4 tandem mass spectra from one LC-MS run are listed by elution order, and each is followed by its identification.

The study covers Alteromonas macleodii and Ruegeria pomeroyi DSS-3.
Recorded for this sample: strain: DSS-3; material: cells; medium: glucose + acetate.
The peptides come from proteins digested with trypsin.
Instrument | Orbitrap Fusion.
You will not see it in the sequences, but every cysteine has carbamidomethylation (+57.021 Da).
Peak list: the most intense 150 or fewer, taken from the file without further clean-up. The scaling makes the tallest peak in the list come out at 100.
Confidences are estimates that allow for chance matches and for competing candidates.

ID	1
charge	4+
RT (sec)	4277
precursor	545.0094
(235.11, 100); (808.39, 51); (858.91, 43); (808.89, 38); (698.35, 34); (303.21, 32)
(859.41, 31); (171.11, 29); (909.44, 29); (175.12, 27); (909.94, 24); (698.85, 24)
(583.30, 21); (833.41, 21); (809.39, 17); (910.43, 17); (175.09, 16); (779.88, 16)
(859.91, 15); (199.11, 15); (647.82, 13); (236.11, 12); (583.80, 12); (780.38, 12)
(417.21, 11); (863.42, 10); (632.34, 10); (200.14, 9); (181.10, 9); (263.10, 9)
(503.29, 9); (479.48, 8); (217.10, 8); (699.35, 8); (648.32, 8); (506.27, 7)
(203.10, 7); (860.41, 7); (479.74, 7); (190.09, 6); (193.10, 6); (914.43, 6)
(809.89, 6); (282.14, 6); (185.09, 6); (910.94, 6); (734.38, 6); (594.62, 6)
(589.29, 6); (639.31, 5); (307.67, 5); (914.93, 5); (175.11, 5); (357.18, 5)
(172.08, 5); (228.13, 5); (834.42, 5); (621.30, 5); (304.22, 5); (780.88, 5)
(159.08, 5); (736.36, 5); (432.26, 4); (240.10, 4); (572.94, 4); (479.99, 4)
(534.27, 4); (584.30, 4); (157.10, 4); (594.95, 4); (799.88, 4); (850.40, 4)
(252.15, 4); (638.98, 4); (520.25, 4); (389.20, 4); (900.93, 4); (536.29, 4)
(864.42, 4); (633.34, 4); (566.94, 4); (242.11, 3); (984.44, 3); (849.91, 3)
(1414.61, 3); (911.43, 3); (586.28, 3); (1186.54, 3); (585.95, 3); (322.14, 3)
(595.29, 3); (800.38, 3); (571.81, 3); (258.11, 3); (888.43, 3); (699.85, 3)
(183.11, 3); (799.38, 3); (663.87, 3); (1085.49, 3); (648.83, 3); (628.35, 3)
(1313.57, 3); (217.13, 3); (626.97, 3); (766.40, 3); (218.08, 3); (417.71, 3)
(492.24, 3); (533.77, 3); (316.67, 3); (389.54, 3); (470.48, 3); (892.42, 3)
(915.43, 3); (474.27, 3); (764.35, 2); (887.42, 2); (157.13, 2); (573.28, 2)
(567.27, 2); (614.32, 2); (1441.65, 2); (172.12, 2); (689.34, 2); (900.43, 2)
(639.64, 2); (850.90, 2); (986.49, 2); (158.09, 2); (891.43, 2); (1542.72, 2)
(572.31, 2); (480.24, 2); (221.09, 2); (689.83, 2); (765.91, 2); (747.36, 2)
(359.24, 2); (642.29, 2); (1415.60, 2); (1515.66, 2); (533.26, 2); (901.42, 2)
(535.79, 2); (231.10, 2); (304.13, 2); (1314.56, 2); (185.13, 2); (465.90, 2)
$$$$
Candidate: DFPTTGYTEVRYDEAEKR, 0.99
Molecular formula: C95H141N25O34
Source protein: NADH-quinone oxidoreductase subunit C (nuoC, Q5LPR5)
Precursor neutral mass: 2176.008 Da
Order not shown by the fragments: D1-F2, R11-Y12
Fragment matches:
- 158.09: y1-NH3
- 159.08: int. TG
- 171.11: int. PT-CO
- 172.12: int. PT-CO M+1
- 175.11: int. TT-CO
- 175.12: y1
- 181.10: int. PT-H2O
- 185.09: int. TT-H2O
- 193.10: int. GY-CO
- 199.11: int. PT
- 203.10: int. TT
- 221.09: int. GY
- 231.10: int. TE
- 235.11: a2
- 236.11: a2 M+1
- 252.15: y4^2
- 263.10: b2
- 303.21: y2
- 304.13: int. TGY-H2O
- 304.22: y2 M+1
- 307.67: y5-H2O^2
- 316.67: y5^2
- 322.14: int. TGY
- 389.20: y9^3
- 389.54: y9^3 M+1
- 432.26: y3
- 465.90: y11^3
- 479.48: y16^4
- 479.74: y16^4 M+1
- 479.99: y16^4 M+2
- 480.24: y16^4 M+3
- 503.29: y4
- 520.25: y12^3
- 533.77: y8^2
- 572.94: y14^3
- 573.28: y14^3 M+1
- 583.30: y9^2
- 583.80: y9^2 M+1
- 584.30: y9^2 M+2
- 614.32: y5-H2O
- 632.34: y5
- 633.34: y5 M+1
- 638.98: y16^3
- 639.31: y10-NH3^2
- 647.82: y10^2
- 648.32: y10^2 M+1
- 648.83: y10^2 M+2
- 689.34: y11-H2O^2
- 698.35: y11^2
- 698.85: y11^2 M+1
- 699.35: y11^2 M+2
- 699.85: y11^2 M+3
- 747.36: y6
- 779.88: y12^2
- 780.38: y12^2 M+1
- 780.88: y12^2 M+2
- 799.38: y13-H2O^2
- 799.88: y13-NH3^2
- 800.38: y13-NH3^2 M+1
- 808.39: y13^2
- 808.89: y13^2 M+1
- 809.39: y13^2 M+2
- 809.89: y13^2 M+3
- 849.91: y14-H2O^2
- 850.40: y14-NH3^2
- 850.90: y14-NH3^2 M+1
- 858.91: y14^2
- 859.41: y14^2 M+1
- 859.91: y14^2 M+2
- 860.41: y14^2 M+3
- 892.42: y7-H2O
- 900.43: y15-H2O^2
- 900.93: y15-NH3^2
- 901.42: y15-NH3^2 M+1
- 909.44: y15^2
- 909.94: y15^2 M+1
- 910.43: y15^2 M+2
- 910.94: y15^2 M+3
Apparently also in the isolation window: NLELDAPYR [z=2] - b2 228.13, b3 357.18, y4 506.27, y5 621.30, y6 734.38, y7 863.42

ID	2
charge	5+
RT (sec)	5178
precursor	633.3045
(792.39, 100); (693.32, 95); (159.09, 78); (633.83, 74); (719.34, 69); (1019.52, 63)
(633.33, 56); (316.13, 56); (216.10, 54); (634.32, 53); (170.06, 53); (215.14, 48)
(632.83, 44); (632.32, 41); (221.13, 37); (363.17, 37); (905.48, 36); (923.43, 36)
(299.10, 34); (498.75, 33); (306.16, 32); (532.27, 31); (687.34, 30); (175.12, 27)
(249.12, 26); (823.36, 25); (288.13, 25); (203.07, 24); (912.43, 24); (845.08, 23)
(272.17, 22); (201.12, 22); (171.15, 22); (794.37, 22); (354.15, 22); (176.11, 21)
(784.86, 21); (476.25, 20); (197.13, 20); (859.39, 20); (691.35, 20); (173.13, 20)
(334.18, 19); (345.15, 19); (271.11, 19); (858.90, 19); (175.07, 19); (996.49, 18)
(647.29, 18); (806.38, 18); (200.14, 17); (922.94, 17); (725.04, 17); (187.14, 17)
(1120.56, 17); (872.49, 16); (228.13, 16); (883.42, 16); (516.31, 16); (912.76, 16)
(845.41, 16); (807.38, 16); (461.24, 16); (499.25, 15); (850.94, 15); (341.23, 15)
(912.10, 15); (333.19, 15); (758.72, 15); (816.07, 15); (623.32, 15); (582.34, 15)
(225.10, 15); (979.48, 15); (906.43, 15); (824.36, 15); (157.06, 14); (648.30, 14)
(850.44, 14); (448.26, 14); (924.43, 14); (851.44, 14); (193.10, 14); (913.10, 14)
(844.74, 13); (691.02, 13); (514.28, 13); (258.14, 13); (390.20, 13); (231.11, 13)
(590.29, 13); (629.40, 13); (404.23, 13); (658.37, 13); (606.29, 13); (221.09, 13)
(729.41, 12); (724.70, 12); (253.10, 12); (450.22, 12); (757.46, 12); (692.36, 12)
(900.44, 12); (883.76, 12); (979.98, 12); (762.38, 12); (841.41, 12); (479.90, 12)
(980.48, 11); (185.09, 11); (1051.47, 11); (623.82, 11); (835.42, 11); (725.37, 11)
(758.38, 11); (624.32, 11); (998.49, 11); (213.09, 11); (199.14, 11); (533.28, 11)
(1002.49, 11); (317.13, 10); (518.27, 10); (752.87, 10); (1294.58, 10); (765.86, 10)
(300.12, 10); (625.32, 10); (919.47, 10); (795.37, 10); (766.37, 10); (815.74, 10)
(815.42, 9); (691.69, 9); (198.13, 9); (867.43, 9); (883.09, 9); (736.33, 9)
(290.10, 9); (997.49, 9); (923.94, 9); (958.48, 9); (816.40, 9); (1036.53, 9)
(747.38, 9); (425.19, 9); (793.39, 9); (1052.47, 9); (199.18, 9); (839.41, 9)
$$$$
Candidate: WEISDSGDTTLLKGEHVDKQEFDAANEK, 0.99
Molecular formula: C136H208N36O51
Source protein: DNA-directed RNA polymerase subunit beta' (rpoC, Q5LMQ6)
Precursor neutral mass: 3161.486 Da
Order not shown by the fragments: W1-E2, G7-D8, G14-E15, H16-V17, Q20-E21, F22-D23, N26-K28
Fragment matches:
- 159.09: imm. W
- 258.14: y2-H2O
- 288.13: a2
- 290.10: int. SDS
- 316.13: b2
- 317.13: b2 M+1
- 390.20: y3
- 461.24: y4
- 532.27: y5
- 533.28: y5 M+1
- 590.29: y10^2
- 691.02: y18^3
- 724.70: y19^3
- 725.04: y19^3 M+1
- 725.37: y19^3 M+2
- 758.38: y20^3
- 758.72: y20^3 M+1
- 765.86: y13^2
- 766.37: y13^2 M+1
- 794.37: y7
- 795.37: y7 M+1
- 815.74: y22^3
- 816.07: y22^3 M+1
- 816.40: y22^3 M+2
- 844.74: y23^3
- 845.08: y23^3 M+1
- 845.41: y23^3 M+2
- 858.90: y15^2
- 859.39: y15^2 M+1
- 883.09: y24^3
- 883.42: y24^3 M+1
- 883.76: y24^3 M+2
- 912.10: y25^3
- 912.43: y25^3 M+1
- 912.76: y25^3 M+2
- 913.10: y25^3 M+3
- 922.94: y16^2
- 979.48: y17^2
- 979.98: y17^2 M+1
- 980.48: y17^2 M+2
- 1051.47: y9
- 1052.47: y9 M+1
- 1294.58: y11

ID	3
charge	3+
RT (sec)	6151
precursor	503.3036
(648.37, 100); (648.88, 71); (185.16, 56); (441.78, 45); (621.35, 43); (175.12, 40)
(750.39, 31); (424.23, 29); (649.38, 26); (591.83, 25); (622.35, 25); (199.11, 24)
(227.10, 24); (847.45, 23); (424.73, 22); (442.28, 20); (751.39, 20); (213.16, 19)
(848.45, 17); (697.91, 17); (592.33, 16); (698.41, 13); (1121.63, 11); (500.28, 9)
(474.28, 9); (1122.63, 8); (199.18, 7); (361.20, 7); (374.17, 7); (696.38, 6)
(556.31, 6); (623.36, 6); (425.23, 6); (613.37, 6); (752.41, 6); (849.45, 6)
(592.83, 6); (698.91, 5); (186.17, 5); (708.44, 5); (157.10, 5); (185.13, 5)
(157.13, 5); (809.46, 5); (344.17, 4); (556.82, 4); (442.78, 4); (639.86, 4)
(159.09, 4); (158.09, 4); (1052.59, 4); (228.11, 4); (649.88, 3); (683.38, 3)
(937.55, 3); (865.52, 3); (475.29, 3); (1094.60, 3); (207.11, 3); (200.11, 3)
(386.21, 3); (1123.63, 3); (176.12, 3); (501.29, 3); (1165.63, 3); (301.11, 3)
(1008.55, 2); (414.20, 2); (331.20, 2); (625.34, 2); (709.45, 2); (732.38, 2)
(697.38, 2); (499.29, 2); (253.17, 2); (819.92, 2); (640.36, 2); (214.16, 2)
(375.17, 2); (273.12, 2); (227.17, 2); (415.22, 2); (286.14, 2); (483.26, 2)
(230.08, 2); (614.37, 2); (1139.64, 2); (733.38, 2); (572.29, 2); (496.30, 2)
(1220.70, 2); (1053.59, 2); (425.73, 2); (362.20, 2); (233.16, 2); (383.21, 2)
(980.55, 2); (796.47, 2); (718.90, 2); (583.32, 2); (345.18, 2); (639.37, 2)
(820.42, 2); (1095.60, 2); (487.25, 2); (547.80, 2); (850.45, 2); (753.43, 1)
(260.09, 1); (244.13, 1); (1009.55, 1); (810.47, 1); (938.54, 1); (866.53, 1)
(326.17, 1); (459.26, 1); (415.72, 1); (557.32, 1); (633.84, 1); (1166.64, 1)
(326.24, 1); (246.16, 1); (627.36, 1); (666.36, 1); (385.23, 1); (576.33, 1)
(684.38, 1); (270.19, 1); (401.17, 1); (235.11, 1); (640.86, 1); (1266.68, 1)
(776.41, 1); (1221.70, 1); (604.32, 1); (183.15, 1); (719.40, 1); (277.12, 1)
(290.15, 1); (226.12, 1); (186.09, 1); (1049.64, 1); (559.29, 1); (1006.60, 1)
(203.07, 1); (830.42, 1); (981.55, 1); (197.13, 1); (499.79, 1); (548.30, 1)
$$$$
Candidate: LVLANDLRLPLDR, 0.99
Molecular formula: C67H118N20O19
Source protein: Glycine--tRNA ligase beta subunit (glyS, Q5LTQ5)
Precursor neutral mass: 1506.889 Da
Order not shown by the fragments: P10-L11
Fragment matches:
- 157.13: int. LA-CO
- 158.09: y1-NH3
- 175.12: y1
- 176.12: y1 M+1
- 185.13: int. LA
- 185.16: a2
- 186.09: int. AN
- 186.17: a2 M+1
- 213.16: b2
- 214.16: b2 M+1
- 230.08: int. ND
- 270.19: int. LR
- 273.12: y2-NH3
- 290.15: y2
- 301.11: int. AND
- 326.17: int. PLD
- 326.24: b3
- 385.23: y6^2
- 414.20: int. LAND
- 441.78: y7^2
- 442.28: y7^2 M+1
- 442.78: y7^2 M+2
- 483.26: y4-NH3
- 496.30: b9-NH3^2
- 499.29: y8^2
- 499.79: y8^2 M+1
- 500.28: y4
- 501.29: y4 M+1
- 547.80: y9-NH3^2
- 548.30: y9-NH3^2 M+1
- 556.31: y9^2
- 556.82: y9^2 M+1
- 557.32: y9^2 M+2
- 583.32: y10-NH3^2
- 591.83: y10^2
- 592.33: y10^2 M+1
- 592.83: y10^2 M+2
- 613.37: y5
- 614.37: y5 M+1
- 639.37: y11-H2O^2
- 639.86: y11-NH3^2
- 640.36: y11-NH3^2 M+1
- 640.86: y11-NH3^2 M+2
- 648.37: y11^2
- 648.88: y11^2 M+1
- 649.38: y11^2 M+2
- 649.88: y11^2 M+3
- 697.91: y12^2
- 698.41: y12^2 M+1
- 698.91: y12^2 M+2
- 865.52: y7-NH3
- 866.53: y7-NH3 M+1
- 980.55: y8-NH3
- 981.55: y8-NH3 M+1
- 1094.60: y9-NH3
- 1095.60: y9-NH3 M+1
- 1165.63: y10-NH3
- 1166.64: y10-NH3 M+1
Apparently also in the isolation window: GVPEFLWR [z=2] - b2 157.10, y2 361.20, y3 474.28, y4 621.35, y5 750.39, y6 847.45

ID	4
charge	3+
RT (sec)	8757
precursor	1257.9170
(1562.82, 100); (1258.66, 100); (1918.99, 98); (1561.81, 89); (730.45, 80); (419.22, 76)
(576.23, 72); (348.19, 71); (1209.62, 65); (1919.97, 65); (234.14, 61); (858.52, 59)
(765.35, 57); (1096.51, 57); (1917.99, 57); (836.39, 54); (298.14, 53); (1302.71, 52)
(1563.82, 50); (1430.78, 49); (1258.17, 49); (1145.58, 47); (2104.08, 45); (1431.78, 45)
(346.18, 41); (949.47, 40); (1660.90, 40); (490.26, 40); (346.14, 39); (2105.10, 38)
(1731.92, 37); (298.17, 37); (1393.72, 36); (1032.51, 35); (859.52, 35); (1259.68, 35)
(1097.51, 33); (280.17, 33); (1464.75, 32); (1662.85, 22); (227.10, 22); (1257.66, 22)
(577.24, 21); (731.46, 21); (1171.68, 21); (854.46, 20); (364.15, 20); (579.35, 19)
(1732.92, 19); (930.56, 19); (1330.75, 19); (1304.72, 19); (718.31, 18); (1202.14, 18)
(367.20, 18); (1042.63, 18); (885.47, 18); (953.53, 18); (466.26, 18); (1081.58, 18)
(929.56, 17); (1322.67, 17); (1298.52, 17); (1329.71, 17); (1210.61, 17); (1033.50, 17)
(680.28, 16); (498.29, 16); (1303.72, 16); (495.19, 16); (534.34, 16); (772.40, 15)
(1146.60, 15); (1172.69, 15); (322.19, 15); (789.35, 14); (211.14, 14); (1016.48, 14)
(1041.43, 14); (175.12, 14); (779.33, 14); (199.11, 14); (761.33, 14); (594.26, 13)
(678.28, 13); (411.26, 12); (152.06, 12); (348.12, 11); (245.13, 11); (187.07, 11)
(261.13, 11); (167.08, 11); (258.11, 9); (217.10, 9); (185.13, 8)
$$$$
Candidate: FSEMVGGAFDSTSPFTPEAYDAAALIM[Oxidation]LAM[Oxidation]QAANSK, 0.90
Molecular formula: C165H251N39O56S3
Source protein: Branched-chain amino acid ABC transporter, periplasmic substrate-binding protein (SPO1939, Q5LS31)
Precursor neutral mass: 3770.729 Da
Order not shown by the fragments: F1-E3, G6-A8, F9-D10, S11-A22, M30-Q31, S35-K36
Fragment matches:
- 217.10: b2-H2O
- 234.14: y2
- 258.11: int. DAA
- 298.14: int. PEA
- 346.14: b3-H2O
- 346.18: int. PFT
- 348.12: int. SEM
- 348.19: y3
- 364.15: b3
- 419.22: y4
- 490.26: y5
- 495.19: b4
- 576.23: int. PEAYD
- 577.24: int. PEAYD M+1
- 594.26: b5
- 761.33: b8-H2O
- 765.35: y7
- 772.40: y8-CH4SO
- 779.33: b8
- 836.39: y8
- 949.47: y9
- 1032.51: y10-CH4SO
- 1041.43: b10
- 1096.51: y10
- 1097.51: y10 M+1
- 1298.52: b13-H2O
- 1322.67: y12
- 1329.71: y13-CH4SO
- 1393.72: y13
- 1464.75: y14
Apparently also in the isolation window: IPSLSVGEAVMQMELAGAPVLVFR [z=2] - y1 175.12, b2 211.14, b3 298.17, y2 322.19, b4 411.26, b5 498.29, y4 534.34, y6 730.45, b9 854.46, y8 858.52, b10 953.53, y10 1042.63, y11 1171.68, y12 1302.71, y13 1430.78, y14 1561.81, y15 1660.90, y16 1731.92, y18 1917.99, y20 2104.08